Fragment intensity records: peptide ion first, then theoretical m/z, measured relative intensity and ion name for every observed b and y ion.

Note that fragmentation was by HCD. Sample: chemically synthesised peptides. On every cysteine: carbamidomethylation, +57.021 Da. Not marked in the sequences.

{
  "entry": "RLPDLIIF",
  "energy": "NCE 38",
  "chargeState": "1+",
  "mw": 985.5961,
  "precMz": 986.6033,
  "masses": [270.192,367.245,482.272,595.356,708.440,821.524],
  "heights": [0.16,0.03,1.00,0.10,0.10,0.04],
  "ann": ["b2","b3","b4","b5","b6","b7"]
}

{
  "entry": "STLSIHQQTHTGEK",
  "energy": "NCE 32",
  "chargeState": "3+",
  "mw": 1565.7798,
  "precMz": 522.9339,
  "masses": [147.113,189.087,276.155,302.171,320.177,333.177,389.203,434.225,464.728,533.257,571.283,589.799,617.812,633.315,672.331,689.857,740.381,800.390,928.448,1065.507],
  "heights": [0.06,0.29,0.03,0.02,0.03,0.09,0.02,0.11,0.02,0.64,0.07,0.17,0.02,0.79,0.13,1.00,0.12,0.11,0.19,0.09],
  "ann": ["y1","b2","y2","b3","b6(2+)","y3","b4","y4","y8(2+)","y9(2+)","y5","y10(2+)","b11(2+)","y11(2+)","y6","y12(2+)","y13(2+)","y7","y8","y9"]
}

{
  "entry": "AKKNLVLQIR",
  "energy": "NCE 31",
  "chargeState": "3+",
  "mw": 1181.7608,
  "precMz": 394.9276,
  "masses": [175.119,200.139,265.176,278.184,288.203,327.719,328.234,416.262,442.277,492.322,529.346,555.361,556.369,628.414,654.430,741.498,855.541],
  "heights": [0.12,0.04,0.03,0.02,0.11,0.04,0.03,0.38,0.04,0.03,1.00,0.09,0.05,0.10,0.04,0.02,0.02],
  "ann": ["y1","b2","y4(2+)","b5(2+)","y2","b6(2+)","b3","y3","b4","y8(2+)","y4","b5","y9(2+)","y5","b6","y6","y7"]
}

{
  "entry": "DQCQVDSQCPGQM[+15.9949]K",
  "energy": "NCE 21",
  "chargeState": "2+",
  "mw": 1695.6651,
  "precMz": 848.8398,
  "masses": [147.113,244.093,294.148,404.123,422.207,479.228,532.182,576.281,631.250,647.282,727.297,736.312,746.277,791.326,833.309,864.370,951.402,961.368,1066.429,1121.399,1165.498,1275.473,1293.556,1403.531,1453.587,1550.567],
  "heights": [0.06,0.12,0.17,0.19,0.04,0.04,0.21,1.00,0.44,0.01,0.52,0.39,0.14,0.04,0.07,0.09,0.21,0.14,0.52,0.33,0.19,0.02,0.10,0.05,0.05,0.03],
  "ann": ["y1","b2","y2","b3","y3","y4","b4","y5","b5","y11(2+)","y12(2+)","y6","b6","y13(2+)","b7","y7","y8","b8","y9","b9","y10","b11","y11","b12","y12","b13"]
}

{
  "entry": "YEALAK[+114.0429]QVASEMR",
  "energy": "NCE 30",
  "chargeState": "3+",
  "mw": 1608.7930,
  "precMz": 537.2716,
  "masses": [175.119,293.113,306.159,364.150,435.202,477.234,522.234,531.772,548.271,567.290,593.271,623.832,659.351,692.340,723.872,790.409,820.398,918.468,1062.536,1133.573],
  "heights": [0.11,0.56,0.20,0.30,0.07,0.04,0.39,0.23,0.05,0.27,1.00,0.09,0.17,0.52,0.03,0.04,0.50,0.05,0.07,0.10],
  "ann": ["y1","b2","y2","b3","y3","b4","y4","y8(2+)","b5","y9(2+)","y5","y10(2+)","y11(2+)","y6","y12(2+)","b6","y7","b7","y8","y9"]
}

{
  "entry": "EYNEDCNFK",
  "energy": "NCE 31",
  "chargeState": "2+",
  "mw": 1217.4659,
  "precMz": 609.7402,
  "masses": [147.113,293.113,294.181,408.224,568.255,683.282,812.324,926.367],
  "heights": [0.54,0.24,0.27,0.23,0.66,1.00,0.67,0.99],
  "ann": ["y1","b2","y2","y3","y4","y5","y6","y7"]
}